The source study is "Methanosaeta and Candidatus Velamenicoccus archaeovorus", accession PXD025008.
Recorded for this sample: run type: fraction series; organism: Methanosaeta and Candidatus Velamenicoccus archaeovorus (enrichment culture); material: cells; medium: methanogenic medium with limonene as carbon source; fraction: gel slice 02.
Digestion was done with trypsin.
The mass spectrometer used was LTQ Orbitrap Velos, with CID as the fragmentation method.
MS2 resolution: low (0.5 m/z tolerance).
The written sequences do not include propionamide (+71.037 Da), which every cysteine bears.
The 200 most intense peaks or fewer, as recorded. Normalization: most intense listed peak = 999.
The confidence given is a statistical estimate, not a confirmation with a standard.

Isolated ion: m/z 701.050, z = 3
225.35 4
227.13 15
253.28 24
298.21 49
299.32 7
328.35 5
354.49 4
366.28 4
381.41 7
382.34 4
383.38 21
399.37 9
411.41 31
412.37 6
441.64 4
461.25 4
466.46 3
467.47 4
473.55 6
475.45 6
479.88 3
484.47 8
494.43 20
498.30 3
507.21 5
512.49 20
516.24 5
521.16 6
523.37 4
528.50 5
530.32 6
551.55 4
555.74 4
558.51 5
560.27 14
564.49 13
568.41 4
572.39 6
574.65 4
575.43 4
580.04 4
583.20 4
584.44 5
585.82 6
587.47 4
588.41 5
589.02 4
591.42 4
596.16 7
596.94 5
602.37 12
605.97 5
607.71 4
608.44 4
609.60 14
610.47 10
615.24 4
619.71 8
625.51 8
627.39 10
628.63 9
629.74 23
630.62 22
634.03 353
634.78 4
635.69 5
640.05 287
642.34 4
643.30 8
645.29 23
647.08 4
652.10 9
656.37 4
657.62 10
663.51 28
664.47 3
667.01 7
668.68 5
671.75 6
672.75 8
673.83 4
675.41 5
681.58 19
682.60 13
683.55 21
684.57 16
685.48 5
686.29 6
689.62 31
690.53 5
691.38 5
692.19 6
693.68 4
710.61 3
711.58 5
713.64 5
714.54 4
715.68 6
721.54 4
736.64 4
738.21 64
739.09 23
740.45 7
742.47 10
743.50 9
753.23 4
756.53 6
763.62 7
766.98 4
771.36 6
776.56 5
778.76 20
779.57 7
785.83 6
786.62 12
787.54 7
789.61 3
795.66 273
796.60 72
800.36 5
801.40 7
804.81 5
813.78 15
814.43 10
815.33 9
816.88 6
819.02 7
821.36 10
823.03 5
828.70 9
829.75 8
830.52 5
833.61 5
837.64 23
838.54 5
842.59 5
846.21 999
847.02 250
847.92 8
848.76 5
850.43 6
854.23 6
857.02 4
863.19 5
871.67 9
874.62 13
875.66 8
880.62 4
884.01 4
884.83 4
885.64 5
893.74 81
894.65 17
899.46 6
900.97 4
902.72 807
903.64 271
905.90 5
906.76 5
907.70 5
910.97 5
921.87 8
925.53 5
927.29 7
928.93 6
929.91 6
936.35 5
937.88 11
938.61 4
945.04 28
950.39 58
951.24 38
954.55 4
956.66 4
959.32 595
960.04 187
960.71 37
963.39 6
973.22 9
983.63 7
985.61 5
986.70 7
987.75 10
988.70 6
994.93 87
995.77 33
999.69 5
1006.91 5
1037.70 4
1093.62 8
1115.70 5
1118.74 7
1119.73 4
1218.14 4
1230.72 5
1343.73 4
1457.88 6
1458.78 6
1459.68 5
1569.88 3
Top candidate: LAILTDADAVMIYHLINSK, 0.99
Intensity explained: 63% | Backbone bonds with an ion: 7 of 18 | Measured neutral mass: 2100.128 Da | Order taken from the database: A7-D8, A9-K19
Assignments: 298.21: b3+, 383.38: a4+, 411.41: b4+, 412.37: b4+ M+1, 512.49: b5+, 634.03: y17-H2O+++ or y17-NH3+++, 640.05: y17+++, 645.29: y11++, 663.51: y18+++, 738.21: y13++, 795.66: y14++, 846.21: y15++, 893.74: y16-H2O++, 902.72: y16++, 959.32: y17++, 994.93: y18++